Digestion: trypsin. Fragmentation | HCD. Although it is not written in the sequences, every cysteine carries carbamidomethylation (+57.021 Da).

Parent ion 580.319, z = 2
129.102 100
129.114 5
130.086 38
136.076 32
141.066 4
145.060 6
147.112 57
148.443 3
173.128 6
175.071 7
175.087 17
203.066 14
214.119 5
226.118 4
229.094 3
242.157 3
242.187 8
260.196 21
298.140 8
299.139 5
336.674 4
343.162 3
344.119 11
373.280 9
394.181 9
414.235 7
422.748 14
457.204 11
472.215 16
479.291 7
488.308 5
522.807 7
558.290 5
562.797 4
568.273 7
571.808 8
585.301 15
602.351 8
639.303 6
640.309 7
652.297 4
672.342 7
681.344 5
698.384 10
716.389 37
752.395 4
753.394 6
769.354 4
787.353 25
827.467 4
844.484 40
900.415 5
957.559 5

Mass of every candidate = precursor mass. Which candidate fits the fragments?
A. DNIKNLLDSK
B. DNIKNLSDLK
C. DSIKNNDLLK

Option C. Tally of matched b and y ions: 5 for A, 6 for B and 17 for C.

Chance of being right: 99%
Annotation:
m/z 129.102: y1-H2O
m/z 147.112: y1
m/z 844.484: y7
m/z 130.086: y1-NH3
m/z 716.389: y6
m/z 787.353: b7
m/z 260.196: y2
m/z 472.215: int. KNND
m/z 422.748: y7^2
m/z 203.066: b2
m/z 457.204: int. NNDL
m/z 344.119: int. NND
m/z 698.384: y6-H2O
m/z 373.280: y3
m/z 394.181: b7^2
m/z 571.808: precursor-NH3^2
m/z 242.187: y2-H2O
m/z 298.140: b3-H2O
m/z 602.351: y5
m/z 479.291: y8^2
m/z 175.071: a2
m/z 522.807: y9^2
m/z 414.235: y7-NH3^2
m/z 672.342: b6
m/z 957.559: y8
m/z 558.290: b5
m/z 488.308: y4
m/z 769.354: b7-H2O
m/z 336.674: b6^2
m/z 827.467: y7-NH3
m/z 229.094: int. NN
m/z 343.162: int. NDL